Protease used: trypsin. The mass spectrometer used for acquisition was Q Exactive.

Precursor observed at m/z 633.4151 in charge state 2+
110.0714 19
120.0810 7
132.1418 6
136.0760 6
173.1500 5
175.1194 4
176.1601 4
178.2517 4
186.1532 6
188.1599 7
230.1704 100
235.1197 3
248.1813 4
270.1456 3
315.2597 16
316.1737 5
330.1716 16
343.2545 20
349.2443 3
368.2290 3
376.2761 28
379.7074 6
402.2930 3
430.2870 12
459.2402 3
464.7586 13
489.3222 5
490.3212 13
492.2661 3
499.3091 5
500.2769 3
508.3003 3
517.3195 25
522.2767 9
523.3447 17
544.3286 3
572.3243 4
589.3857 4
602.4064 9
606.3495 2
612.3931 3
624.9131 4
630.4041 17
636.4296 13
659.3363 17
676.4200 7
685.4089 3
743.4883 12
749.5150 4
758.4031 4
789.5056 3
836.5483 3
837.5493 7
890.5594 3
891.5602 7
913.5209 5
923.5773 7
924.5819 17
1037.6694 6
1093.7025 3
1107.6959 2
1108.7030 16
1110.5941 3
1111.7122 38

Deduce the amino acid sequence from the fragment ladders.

The precursor has m/z 633.4151 and charge 2+, which gives a neutral mass of 1264.816 Da.

y ladder, starting at 19.018 for water plus a proton, read from the C-terminus:
y1 376.2761: +357.2583 = K(+229.16)
y2 523.3447: +147.0686 = F
y3 636.4296: +113.0849 = L/I
y4 749.5150: +113.0854 = L/I
y5 836.5483: +87.0333 = S
y6 923.5773: +87.0290 = S
Delta mass, final y ion to intact peptide (MH+): 342.25 = L/I with the terminal +229.16

b series from the N-terminal end, starting value H+ (1.007):
b1 343.2545: +342.2472 = L/I with the terminal +229.16
b2 430.2870: +87.0325 = S
b3 517.3195: +87.0325 = S
b4 630.4041: +113.0846 = L/I
b5 743.4883: +113.0842 = L/I
b6 890.5594: +147.0711 = F
Going from the last b ion to the whole peptide (MH+ minus water): 357.25 = K(+229.16)

It matches (tmt)-LSSILFK(tmt), which is 1264.816 Da by calculation. The masses do not tell L from I, so that choice is not read from the ladders.

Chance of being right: 99%
Fragment ions:
120.08	imm F
230.17	tag ion
315.26	a_1
343.25	b_1
376.28	y_1
402.29	a_2
430.29	b_2
489.32	a_3
499.31	b_3-H2O
517.32	b_3
523.34	y_2
602.41	a_4
612.39	b_4-H2O
630.40	b_4
636.43	y_3
743.49	b_5
749.52	y_4
836.55	y_5
890.56	b_6
923.58	y_6